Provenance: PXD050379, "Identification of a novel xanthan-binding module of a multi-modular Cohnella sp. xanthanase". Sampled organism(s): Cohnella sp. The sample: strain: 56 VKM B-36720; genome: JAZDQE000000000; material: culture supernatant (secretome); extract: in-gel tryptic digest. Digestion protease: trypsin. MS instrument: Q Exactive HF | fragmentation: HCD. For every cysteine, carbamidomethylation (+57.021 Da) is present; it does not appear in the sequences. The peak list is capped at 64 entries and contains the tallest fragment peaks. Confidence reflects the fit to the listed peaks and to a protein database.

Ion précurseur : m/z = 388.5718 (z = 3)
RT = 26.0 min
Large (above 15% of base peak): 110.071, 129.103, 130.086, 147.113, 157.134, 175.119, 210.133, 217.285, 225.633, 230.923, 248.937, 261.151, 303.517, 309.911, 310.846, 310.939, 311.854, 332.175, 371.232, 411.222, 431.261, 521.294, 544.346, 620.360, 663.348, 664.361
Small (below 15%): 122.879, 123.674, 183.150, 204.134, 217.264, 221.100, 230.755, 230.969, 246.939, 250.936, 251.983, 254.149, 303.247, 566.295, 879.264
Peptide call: RHVGAVLVQGK
ID confidence: 99%
Alternative assignments: none
Molecular formula: C51H90N18O13
Matched intensity: 36%
Source protein: dCMP deaminase family protein (KB449_17120, A0ABT6TIP5)
Location: 29-39
Order not shown by the fragments: R1-G4, V8-Q9
Peak identities: {"y1": 147.11, "y2": 204.13, "y4": 431.26, "y5": 544.35, "b4^2": 225.63, "b5": 521.29, "b5^2": 261.15, "b6": 620.36, "y1-H2O": 129.10, "y1-NH3": 130.09, "imm(H)": 110.07}